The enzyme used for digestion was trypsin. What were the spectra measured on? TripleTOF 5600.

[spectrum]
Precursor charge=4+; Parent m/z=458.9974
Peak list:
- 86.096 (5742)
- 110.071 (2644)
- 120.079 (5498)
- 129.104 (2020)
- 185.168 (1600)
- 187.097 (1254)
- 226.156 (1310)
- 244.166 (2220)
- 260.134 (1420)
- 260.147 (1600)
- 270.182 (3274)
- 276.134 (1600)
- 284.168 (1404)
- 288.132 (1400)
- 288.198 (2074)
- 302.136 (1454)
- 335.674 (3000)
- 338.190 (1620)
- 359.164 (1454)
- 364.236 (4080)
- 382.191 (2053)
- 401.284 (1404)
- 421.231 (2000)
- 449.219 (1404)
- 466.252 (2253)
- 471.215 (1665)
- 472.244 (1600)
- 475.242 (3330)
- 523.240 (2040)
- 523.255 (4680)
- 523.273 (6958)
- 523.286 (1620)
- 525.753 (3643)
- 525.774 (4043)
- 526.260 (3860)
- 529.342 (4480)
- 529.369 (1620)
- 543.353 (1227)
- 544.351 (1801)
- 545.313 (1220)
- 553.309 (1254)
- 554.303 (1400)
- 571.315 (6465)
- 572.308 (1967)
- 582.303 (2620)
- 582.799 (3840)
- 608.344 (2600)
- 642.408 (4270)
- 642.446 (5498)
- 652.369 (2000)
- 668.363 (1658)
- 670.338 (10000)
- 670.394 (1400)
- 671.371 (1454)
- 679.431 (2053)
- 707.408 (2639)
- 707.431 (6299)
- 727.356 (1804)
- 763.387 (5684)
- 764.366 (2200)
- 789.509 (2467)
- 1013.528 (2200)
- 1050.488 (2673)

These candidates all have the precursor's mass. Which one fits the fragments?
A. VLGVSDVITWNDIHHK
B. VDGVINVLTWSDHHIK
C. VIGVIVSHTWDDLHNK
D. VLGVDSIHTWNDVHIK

Candidate A: VLGVSDVITWNDIHHK. Matched b and y ions per candidate: 9 for A, 0 for B, 1 for C and 2 for D.

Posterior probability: 0.99
Peak annotations:
284.168	y2
421.231	y3
763.387	y6
382.191	y6++
475.242	y7++
525.753	y8++
582.303	y9++
270.182	b3
571.315	b6
129.104	y1-H2O
652.369	b7-H2O
185.168	a2
302.136	int(VSD)
86.096	Imm-L/I
110.071	Imm-H